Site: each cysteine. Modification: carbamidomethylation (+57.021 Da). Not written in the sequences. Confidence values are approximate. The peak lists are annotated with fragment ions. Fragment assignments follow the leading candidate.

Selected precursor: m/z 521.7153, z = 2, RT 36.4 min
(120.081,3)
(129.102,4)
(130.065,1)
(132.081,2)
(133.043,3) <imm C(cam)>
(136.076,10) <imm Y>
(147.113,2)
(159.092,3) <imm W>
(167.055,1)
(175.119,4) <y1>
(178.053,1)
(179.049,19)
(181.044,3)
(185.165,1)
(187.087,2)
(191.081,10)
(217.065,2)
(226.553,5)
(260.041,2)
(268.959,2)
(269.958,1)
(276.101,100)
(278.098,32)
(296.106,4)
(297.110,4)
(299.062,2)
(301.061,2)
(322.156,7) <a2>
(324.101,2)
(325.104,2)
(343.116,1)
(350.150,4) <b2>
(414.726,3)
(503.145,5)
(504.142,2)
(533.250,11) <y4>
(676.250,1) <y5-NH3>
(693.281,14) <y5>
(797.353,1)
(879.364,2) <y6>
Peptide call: YWCPTCR
Assignment confidence: 95%
Modifications: only the fixed ones
Chemical formula: C45H63N13O12S2
Calculated mass: 1041.4161 Da
Matched intensity: 21%
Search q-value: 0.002
Species: Fervidobacterium changbaicum
Peptide ends: one end was not made by the enzyme

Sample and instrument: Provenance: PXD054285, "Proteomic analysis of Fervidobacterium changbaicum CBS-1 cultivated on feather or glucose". Origin (species): Fervidobacterium changbaicum. The sample: strain: CBS-1; genome: CP026721. The digest was prepared with trypsin. Tandem mass spectra were obtained on Orbitrap Exploris 480.